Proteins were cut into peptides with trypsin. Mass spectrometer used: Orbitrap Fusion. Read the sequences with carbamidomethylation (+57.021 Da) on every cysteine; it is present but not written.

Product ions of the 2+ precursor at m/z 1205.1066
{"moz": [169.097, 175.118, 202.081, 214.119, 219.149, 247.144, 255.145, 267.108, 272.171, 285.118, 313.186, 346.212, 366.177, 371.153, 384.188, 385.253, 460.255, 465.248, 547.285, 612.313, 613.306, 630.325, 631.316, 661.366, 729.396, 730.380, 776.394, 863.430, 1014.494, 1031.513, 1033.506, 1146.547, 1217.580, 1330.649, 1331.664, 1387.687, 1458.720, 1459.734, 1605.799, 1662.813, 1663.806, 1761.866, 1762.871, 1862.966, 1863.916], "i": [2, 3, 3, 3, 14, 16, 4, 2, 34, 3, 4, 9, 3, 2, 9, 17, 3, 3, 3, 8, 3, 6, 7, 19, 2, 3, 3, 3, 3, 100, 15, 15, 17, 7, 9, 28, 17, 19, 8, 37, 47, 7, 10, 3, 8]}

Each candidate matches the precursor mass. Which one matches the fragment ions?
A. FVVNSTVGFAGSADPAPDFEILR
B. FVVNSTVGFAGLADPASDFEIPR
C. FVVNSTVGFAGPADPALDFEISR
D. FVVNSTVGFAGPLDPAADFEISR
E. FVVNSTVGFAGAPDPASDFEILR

B: FVVNSTVGFAGLADPASDFEIPR. Matched b and y ions: 11 for A, 19 for B, 12 for C, 11 for D and 13 for E.

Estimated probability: 99%
Peak annotations: 1031.513 is y9, 1663.806 is y16 isotope, 1662.813 is y16, 272.171 is y2, 1387.687 is y13, 661.366 is y5, 1459.734 is y14 isotope, 1458.720 is y14, 1217.580 is y11, 385.253 is y3, 247.144 is b2, 1146.547 is y10, 219.149 is a2, 1762.871 is y17 isotope, 346.212 is b3, 1331.664 is y12 isotope, 1605.799 is y15, 1761.866 is y17, 1330.649 is y12, 631.316 is b6-NH3, 630.325 is b6-H2O, 313.186 is internal VVN, 255.145 is y2-NH3, 175.118 is y1, 776.394 is y6, 460.255 is b4, 214.119 is internal VN, 863.430 is y7, 1014.494 is y9-NH3, 202.081 is internal NS, 730.380 is b7-NH3, 547.285 is b5, 729.396 is b7-H2O, 371.153 is internal DPAS, 169.097 is internal PA